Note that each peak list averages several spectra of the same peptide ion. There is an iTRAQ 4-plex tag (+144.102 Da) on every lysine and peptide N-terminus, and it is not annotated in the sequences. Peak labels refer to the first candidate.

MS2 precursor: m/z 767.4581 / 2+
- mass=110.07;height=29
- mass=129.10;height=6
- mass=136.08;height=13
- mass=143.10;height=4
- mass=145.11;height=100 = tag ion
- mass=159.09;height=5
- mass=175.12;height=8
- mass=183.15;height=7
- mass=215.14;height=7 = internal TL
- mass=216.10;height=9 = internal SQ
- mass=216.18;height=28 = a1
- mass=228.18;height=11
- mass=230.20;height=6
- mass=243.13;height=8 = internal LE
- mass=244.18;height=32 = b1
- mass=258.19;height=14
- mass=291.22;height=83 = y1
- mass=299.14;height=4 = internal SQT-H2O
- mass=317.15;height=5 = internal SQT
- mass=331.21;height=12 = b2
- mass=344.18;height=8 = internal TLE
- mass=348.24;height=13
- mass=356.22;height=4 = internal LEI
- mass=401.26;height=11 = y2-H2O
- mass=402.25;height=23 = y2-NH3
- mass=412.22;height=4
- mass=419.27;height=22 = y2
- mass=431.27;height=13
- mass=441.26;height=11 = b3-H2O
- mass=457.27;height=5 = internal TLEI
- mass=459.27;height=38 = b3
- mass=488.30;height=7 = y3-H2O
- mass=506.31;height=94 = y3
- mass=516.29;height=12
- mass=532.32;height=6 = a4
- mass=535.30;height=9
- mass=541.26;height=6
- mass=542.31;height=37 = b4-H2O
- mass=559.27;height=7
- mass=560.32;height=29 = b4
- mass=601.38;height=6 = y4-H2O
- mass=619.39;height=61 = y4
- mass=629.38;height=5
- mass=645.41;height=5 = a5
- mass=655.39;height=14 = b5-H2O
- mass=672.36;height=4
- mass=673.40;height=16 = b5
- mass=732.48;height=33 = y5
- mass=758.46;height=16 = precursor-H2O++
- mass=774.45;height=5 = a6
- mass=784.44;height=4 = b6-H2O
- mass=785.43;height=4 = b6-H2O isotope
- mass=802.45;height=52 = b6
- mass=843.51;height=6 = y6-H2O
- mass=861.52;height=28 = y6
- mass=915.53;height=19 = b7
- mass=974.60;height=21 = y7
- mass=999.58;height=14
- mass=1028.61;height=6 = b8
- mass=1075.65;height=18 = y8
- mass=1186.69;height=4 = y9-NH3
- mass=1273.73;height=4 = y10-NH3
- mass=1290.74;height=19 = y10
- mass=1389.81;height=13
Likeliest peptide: VSQTLEILSQK (prob. 0.99)
Modifications: only the fixed ones
Molecular formula: C62[13C]6H120N16[15N]2O21
Monoisotopic mass: 1532.9017 Da
Residues the ladder does not order: none

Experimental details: Organism of origin: Plasmodium falciparum. Fragmentation = HCD.